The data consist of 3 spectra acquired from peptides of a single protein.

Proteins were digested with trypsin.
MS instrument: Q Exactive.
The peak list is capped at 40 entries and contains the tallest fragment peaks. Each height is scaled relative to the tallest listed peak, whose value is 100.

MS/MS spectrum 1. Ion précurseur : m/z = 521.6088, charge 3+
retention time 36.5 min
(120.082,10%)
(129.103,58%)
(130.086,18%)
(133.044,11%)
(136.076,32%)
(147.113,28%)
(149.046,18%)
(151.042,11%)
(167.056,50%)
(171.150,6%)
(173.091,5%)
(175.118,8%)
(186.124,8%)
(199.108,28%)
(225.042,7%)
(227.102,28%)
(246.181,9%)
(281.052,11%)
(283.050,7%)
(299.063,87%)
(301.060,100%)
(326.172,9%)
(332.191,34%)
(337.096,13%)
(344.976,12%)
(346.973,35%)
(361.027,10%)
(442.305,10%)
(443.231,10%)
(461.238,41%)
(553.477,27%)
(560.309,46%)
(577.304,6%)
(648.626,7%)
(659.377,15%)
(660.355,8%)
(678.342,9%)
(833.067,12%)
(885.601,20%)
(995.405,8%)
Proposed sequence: GKLDYTPEVVEGGAK, 0.99
Peaks accounted for: 147.113 y1; 332.191 y4; 461.238 y5; 560.309 y6; 659.377 y7; 443.231 y9²⁺; 186.124 b2; 577.304 b5; 678.342 b6; 129.103 y1-H2O; 130.086 y1-NH3; 199.108 b4-NH3²⁺; 326.172 int. PEV; 136.076 imm(Y)

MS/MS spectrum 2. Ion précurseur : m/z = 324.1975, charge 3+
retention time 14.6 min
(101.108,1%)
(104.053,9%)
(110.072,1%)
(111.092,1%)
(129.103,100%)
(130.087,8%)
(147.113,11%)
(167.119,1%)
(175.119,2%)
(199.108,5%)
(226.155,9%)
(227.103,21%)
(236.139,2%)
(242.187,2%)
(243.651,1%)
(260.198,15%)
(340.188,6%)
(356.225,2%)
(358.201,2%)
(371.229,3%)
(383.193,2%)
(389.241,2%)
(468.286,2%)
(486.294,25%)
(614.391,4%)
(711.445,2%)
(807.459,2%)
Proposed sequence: MKPKPEIK, 0.99
Peaks accounted for: 147.113 y1; 260.198 y2; 389.241 y3; 486.294 y4; 243.651 y4²⁺; 614.391 y5; 711.445 y6; 356.225 y6²⁺; 129.103 y1-H2O; 130.087 y1-NH3; 242.187 y2-H2O; 371.229 y3-H2O; 468.286 y4-H2O; 340.188 int. PEI; 101.108 imm(K); 104.053 imm(M)

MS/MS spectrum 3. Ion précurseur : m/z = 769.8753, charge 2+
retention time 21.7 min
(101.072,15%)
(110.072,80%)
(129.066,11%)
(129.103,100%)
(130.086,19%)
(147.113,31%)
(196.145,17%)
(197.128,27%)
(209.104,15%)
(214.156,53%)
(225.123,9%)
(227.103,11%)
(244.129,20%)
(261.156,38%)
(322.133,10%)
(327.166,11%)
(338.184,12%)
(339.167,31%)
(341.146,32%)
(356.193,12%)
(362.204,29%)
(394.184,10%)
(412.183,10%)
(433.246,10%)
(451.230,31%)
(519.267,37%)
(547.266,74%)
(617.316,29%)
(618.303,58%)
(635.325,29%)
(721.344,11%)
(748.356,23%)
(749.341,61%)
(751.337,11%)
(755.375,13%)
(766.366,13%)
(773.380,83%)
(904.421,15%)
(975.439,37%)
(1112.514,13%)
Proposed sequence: QINAHAMPENATNK, 0.99
Peaks accounted for: 147.113 y1; 261.156 y2; 362.204 y3; 433.246 y4; 773.380 y7; 904.421 y8; 1112.514 y10; 356.193 b3; 635.325 b6; 766.366 b7; 129.103 y1-H2O; 130.086 y1-NH3; 244.129 y2-NH3; 755.375 y7-H2O; 225.123 b2-NH3; 338.184 b3-H2O; 339.167 b3-NH3; 547.266 b5-NH3; 617.316 b6-H2O; 618.303 b6-NH3; 748.356 b7-H2O; 749.341 b7-NH3; 101.072 a1; 214.156 a2; 209.104 int. AH; 227.103 int. PE; 341.146 int. PEN; 394.184 int. NAHA; 412.183 int. PENA; 110.072 imm(H)

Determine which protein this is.
BIG2 domain-containing protein (HMPREF9195_00010, A0AA87TFW0, Treponema medium).

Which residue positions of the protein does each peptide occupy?
QINAHAMPENATNK (227-240), MKPKPEIK (379-386), GKLDYTPEVVEGGAK (410-424).

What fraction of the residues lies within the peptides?
37 out of 805 residues (5%).